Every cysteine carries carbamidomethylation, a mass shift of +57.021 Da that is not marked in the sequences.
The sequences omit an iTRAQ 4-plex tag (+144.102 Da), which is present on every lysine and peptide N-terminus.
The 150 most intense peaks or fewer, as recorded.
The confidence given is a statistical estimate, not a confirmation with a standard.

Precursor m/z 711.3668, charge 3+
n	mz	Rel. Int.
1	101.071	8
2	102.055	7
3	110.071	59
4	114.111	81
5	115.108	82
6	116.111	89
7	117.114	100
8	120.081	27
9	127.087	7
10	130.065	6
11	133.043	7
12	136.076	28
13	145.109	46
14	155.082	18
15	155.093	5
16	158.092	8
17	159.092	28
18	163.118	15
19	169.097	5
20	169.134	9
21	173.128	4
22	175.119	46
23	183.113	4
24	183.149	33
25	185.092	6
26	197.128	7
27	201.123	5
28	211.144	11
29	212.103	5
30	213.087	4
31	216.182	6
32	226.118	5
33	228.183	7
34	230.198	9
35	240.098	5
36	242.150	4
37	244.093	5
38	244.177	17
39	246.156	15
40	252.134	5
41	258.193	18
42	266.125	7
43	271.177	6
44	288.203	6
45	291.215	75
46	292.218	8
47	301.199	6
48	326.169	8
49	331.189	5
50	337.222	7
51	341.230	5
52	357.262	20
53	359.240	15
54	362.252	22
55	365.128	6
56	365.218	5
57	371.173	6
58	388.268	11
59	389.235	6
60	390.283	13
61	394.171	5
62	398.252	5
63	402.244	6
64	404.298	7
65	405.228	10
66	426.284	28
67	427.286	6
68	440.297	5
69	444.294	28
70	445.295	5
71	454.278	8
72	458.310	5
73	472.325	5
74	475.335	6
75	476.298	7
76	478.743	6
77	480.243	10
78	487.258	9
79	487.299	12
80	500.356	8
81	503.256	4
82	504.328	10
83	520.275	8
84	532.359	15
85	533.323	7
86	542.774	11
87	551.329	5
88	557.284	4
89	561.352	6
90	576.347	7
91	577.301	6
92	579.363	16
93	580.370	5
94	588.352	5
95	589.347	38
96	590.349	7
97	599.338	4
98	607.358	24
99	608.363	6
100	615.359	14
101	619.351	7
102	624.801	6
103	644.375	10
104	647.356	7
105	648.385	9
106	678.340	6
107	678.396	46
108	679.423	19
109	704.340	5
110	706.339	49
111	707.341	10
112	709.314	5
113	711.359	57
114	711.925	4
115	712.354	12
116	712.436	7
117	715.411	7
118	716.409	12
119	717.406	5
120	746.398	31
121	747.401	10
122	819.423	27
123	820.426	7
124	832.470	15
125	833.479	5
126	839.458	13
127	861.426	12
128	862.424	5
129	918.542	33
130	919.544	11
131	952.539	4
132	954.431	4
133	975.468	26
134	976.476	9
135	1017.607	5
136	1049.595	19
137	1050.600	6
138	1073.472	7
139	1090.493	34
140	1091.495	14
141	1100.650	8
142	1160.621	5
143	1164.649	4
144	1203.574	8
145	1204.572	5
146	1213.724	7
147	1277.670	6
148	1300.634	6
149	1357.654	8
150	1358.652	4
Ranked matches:
1. VLSYAPGPLDNDMQQLAR: 0.99
Modified residues: only the fixed ones; Chemical formula: C90[13C]3H150N25[15N]O29S; Monoisotopic mass: 2131.0854 Da; Precursor error: -3.2 ppm; Matched intensity: 49%; Cleavages seen: 17 of 17; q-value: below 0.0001; Protein match: Sepiapterin reductase (Spr, Q64105); Taxon: Mus musculus; Order not fixed by the main ion series: none
Fragment annotation:
101.07,immonium Q
114.11,reporter
115.11,reporter
116.11,reporter
117.11,reporter
136.08,immonium Y
145.11,intact tag
158.09,y1-NH3+
175.12,y1+
216.18,a1+
226.12,int APG
244.18,b1+
246.16,y2+
252.13,int PGP
326.17,int PLD
341.23,y3-H2O+
357.26,b2+
359.24,y3+
365.22,int PGPL
426.28,b3-H2O+
427.29,b3-H2O+ isotope
444.29,b3+
445.30,b3+ isotope
480.24,int PGPLD
487.30,y4+
579.36,a4+
580.37,a4+ isotope
589.35,b4-H2O+
590.35,b4-H2O+ isotope
607.36,b4+
608.36,b4+ isotope
615.36,y5+
678.40,b5+
746.40,y6+
747.40,y6+ isotope
832.47,b7+
833.48,b7+ isotope
861.43,y7+
862.42,y7+ isotope
975.47,y8+
976.48,y8+ isotope
1073.47,y9-NH3+
1090.49,y9+
1091.50,y9+ isotope
1203.57,y10+
1204.57,y10+ isotope
1300.63,y11+
1357.65,y12+
1358.65,y12+ isotope

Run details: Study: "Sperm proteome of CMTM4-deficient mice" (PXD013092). Organism(s): Mus musculus. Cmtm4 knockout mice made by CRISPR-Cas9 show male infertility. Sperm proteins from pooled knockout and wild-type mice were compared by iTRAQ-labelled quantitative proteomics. Sample conditions: material: sperm; itraq mix: Cmtm4 knockout and wild type. Peptides were produced with trypsin as the protease. The spectra were recorded on Q Exactive.